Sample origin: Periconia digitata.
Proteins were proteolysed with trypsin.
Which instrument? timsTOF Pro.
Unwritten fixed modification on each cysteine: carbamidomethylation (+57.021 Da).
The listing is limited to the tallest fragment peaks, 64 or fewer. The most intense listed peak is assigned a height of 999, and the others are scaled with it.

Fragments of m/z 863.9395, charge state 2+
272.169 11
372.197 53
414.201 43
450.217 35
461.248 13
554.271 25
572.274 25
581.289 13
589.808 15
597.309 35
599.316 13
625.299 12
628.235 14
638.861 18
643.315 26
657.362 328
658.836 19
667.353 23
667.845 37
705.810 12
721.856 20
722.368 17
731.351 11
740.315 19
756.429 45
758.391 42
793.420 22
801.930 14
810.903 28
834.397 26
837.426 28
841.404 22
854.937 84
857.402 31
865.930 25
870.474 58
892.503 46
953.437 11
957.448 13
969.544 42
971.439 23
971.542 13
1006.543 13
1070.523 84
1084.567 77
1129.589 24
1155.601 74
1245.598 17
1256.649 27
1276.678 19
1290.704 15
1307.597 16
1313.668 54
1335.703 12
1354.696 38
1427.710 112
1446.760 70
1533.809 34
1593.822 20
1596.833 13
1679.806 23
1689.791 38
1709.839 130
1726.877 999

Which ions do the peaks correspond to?
| m/z | ion |
|---|---|
| 461.248 | y4 |
| 657.362 | y6 +PV |
| 756.429 | y7 +V |
| 870.474 | y8 +N |
| 969.544 | y9 +V |
| 1084.567 | y10 +D |
| 1155.601 | y11 +A |
| 1256.649 | y12 +T |
| 1313.668 | y13 +G |
| 1427.710 | y14 +N |
| 572.274 | b5 |
| 643.315 | b6 +A |
| 857.402 | b8 +DV |
| 971.439 | b9 +N |
| 1070.523 | b10 +V |
| 554.271 | b5-H2O |
| 625.299 | b6-H2O |
| 953.437 | b9-H2O |
| 272.169 | a2 |
| 854.937 | precursor-H2O 2+ |
| 1726.877 | precursor |

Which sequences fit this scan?
#1 IWNGTADVNVPVQSAR: 99%